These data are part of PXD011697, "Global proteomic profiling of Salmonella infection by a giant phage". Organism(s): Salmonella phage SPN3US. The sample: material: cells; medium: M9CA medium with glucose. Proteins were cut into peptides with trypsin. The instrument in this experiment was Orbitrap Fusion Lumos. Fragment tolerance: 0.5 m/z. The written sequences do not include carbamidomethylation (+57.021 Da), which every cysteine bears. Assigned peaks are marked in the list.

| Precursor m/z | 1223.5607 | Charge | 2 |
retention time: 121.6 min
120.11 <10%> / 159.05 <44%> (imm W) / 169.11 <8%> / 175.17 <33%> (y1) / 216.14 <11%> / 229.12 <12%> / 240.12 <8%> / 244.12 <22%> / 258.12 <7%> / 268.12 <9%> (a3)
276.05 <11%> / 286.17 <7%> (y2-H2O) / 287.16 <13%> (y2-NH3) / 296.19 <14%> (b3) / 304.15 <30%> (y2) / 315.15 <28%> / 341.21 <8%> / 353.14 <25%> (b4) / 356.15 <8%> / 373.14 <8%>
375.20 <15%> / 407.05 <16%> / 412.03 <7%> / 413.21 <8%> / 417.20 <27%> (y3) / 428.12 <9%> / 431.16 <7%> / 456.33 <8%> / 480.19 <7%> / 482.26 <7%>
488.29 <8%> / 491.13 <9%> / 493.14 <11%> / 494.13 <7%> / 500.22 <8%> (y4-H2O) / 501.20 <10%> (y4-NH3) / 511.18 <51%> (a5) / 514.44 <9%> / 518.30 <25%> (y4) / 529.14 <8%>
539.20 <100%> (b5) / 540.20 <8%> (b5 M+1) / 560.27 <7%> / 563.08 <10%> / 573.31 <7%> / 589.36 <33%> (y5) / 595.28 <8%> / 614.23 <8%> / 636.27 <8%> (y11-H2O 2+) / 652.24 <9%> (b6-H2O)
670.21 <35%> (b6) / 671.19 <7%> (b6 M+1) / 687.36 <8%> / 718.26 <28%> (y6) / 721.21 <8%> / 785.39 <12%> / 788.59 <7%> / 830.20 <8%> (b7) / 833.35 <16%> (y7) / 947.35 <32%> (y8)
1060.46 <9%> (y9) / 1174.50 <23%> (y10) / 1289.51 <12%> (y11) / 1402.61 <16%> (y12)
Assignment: (-18.01)-ELAGWMCDVLDNINDEATIER
ID confidence: moderate
Other candidates: none in contention
Measured neutral mass: 2445.107 Da